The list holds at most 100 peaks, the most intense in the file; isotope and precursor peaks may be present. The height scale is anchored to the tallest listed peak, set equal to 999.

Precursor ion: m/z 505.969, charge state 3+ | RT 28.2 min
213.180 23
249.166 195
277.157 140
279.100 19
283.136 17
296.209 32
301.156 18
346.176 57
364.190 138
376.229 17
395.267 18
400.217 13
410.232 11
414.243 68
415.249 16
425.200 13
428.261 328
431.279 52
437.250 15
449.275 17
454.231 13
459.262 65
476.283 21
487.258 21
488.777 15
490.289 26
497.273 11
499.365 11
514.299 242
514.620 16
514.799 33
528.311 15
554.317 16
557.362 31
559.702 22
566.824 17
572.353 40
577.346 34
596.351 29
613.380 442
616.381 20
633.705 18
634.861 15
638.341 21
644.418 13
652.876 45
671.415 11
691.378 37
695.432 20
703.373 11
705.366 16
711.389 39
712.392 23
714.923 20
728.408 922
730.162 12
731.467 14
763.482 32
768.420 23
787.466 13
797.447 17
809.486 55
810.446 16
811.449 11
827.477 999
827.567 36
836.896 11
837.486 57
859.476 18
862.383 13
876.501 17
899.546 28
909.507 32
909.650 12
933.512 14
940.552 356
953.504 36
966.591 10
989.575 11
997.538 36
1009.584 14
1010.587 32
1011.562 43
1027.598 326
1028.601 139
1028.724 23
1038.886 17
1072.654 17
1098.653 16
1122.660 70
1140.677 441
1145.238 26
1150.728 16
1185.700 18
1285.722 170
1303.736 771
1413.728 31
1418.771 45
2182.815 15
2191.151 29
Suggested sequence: VIYLSIVDGKPVGR [0.99]
Elemental formula: C70H118N18O19
Calculated mass: 1514.8821 Da
Intensity explained: 76%
Bonds covered: 9 of 13
Measured neutral mass: 1514.885 Da
Residues whose order the peaks leave open: V1-I2, G9-K10, V12-R14
Ions assigned: 428.26 y4; 613.38 y6; 728.41 y7; 827.48 y8; 414.24 y8++; 940.55 y9; 1027.60 y10; 514.30 y10++; 1140.68 y11; 1303.74 y12; 376.23 b3; 1185.70 b11; 596.35 y6-NH3; 711.39 y7-NH3; 810.45 y8-NH3; 1009.58 y10-H2O; 1122.66 y11-H2O; 1285.72 y12-H2O; 671.42 b6-H2O; 277.16 internal IY; 346.18 internal YLS-H2O; 364.19 internal YLS; 514.80 y10++ M+1; 712.39 y7-NH3 M+1; 811.45 y8-NH3 M+1; 1028.60 y10 M+1

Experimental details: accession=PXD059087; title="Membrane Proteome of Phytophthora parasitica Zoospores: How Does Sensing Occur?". Origin (species): Phytophthora nicotianae. Conditions of this sample: material: zoospore flagella membrane fraction; time: zoospore stage; medium: V8 liquid medium, then 2% water agar for 7 days, zoospores released in water; extract: membrane-enriched (Mem-PER), SDS-PAGE gel band in-gel tryptic digest. enzyme=trypsin. The instrument used was timsTOF Pro.